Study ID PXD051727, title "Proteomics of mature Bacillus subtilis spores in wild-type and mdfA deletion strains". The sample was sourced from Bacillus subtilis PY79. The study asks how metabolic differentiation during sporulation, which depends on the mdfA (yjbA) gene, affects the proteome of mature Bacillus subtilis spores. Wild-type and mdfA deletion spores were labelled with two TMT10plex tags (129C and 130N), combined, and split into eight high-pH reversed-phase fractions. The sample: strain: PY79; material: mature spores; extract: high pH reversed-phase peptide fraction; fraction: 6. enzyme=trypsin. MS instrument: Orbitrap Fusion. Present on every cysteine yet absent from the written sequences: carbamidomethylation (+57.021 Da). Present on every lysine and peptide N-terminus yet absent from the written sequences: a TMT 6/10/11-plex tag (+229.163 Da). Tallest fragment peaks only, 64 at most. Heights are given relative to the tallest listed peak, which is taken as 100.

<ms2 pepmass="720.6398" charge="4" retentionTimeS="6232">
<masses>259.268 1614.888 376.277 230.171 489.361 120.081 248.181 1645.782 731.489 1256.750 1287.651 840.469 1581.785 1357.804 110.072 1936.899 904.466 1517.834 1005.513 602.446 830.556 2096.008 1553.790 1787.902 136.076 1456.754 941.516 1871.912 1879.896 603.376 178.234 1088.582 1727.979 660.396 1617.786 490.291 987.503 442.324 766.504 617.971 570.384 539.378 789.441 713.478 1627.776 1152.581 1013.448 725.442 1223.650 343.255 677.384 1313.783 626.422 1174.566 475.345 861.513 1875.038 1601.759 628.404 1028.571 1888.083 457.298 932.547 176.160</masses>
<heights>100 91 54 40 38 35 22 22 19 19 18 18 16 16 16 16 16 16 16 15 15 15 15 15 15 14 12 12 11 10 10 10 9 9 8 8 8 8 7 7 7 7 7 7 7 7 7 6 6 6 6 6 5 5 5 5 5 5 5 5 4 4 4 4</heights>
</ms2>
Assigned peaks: no assignments
Leading candidate: no confident match